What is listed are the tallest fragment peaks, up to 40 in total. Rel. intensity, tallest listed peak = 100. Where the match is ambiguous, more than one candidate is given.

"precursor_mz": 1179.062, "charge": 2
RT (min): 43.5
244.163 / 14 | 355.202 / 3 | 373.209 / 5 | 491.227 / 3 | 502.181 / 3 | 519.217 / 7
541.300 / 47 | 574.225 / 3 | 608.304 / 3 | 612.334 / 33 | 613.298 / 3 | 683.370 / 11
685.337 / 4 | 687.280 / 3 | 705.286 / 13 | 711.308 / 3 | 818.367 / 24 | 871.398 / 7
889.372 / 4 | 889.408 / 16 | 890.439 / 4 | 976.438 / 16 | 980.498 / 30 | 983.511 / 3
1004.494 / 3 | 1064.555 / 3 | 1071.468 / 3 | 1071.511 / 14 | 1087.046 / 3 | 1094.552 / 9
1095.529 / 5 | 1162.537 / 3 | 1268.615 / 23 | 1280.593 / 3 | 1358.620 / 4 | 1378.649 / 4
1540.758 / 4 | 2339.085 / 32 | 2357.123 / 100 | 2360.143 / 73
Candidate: DAQGFDALASLSSNPEAAAPAEPK
Est. probability: 0.99
Bond coverage: 13 of 23; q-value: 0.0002; Species: Caulobacter vibrioides; Observed mass: 2356.109 Da; Order not shown by the fragments: D1-F5, D6-A7, P15-A17, P20-A21, P23-K24
Peaks accounted for: 244.163 [y2+], 355.202 [y3-H2O+], 373.209 [y3+], 491.227 [a5+], 519.217 [b5+], 541.300 [y5+], 612.334 [y6+], 683.370 [y7+], 687.280 [b7-H2O+], 705.286 [b7+], 818.367 [b8+], 871.398 [b9-H2O+], 889.408 [b9+], 976.438 [b10+], 980.498 [y10+], 1071.511 [b11-H2O+], 1094.552 [y11+], 1268.615 [y13+], 2357.123 [precursor+]

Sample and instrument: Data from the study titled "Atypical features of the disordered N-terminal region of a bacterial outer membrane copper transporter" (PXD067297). Sampled organism(s): Caulobacter vibrioides NA1000. Conditions of this sample: strain: NA1000; medium: PYE. Proteins were digested with trypsin. The instrument was timsTOF Pro.